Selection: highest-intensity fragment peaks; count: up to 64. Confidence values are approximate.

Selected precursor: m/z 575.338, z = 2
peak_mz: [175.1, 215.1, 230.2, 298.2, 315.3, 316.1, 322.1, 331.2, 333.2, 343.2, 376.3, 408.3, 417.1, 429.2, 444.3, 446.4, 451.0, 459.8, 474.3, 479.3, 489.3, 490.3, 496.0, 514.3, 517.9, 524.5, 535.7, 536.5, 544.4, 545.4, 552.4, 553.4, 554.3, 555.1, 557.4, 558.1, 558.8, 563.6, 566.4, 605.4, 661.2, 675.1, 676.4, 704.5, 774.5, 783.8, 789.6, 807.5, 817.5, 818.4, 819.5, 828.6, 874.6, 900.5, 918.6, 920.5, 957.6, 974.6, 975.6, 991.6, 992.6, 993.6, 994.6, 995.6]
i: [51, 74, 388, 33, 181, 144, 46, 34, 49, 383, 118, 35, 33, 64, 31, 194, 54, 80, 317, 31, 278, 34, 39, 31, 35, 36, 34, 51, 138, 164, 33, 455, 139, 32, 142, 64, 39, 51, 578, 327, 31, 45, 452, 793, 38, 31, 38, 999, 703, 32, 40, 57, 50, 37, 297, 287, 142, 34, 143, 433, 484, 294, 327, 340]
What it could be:
1. [TMT6plex]-LMMVLTGR, firm, 99%
Modifications: a TMT 6/10/11-plex tag on the N-terminus; Molecular formula: C47[13C]4H93N12[15N]O12S2; Explained intensity: 53%; Cleavages seen: 7 of 7; Neutral mass: 1148.661 Da; Stretches of unproven order: none
Matched peaks: y1 at 175.1 | a1 at 315.3 | y3 at 333.2 | b1 at 343.2 | y4-NH3 at 429.2 | a2 or y4 at 446.4 | b2 at 474.3 | y5 at 545.4 | prec-H2O++ at 566.4 | b3 at 605.4 | y6 at 676.4 | b4 at 704.5 | y7 at 807.5 | b5 at 817.5 | b5 iso1 at 818.4 | b6-H2O at 900.5 | b6 at 918.6 | b7-H2O at 957.6 | b7 at 975.6

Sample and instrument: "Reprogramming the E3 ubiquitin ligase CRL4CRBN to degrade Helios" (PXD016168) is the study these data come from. Sample species: Homo sapiens. The protein sample was treated with trypsin for digestion. The spectra come from Orbitrap Fusion Lumos, and fragmentation was by CID. MS2 resolution: low (0.5 m/z tolerance).